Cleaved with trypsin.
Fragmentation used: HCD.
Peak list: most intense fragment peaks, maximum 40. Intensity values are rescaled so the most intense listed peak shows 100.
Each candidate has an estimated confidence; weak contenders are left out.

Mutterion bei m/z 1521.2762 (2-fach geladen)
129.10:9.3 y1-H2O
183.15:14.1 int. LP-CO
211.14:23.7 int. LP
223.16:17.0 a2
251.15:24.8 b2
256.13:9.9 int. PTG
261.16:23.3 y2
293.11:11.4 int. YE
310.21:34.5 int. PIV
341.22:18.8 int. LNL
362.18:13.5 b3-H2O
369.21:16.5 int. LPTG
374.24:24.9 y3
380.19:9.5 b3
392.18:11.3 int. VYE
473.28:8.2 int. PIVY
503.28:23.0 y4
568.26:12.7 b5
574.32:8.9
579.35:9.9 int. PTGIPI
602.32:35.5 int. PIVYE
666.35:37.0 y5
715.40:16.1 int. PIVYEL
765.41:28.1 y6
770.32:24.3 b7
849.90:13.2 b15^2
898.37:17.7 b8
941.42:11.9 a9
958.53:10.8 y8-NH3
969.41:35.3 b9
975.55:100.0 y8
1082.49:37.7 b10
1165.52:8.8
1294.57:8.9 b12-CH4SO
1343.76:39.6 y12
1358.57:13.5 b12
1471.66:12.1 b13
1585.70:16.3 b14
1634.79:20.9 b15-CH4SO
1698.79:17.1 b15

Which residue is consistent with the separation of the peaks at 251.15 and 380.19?
The gap is 129.04, which matches glutamate (E), residue mass 129.04.

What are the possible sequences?
* HLEGMSDQAIM(ox)ELNLPTGIPIVYELNK [almost certain, 99%]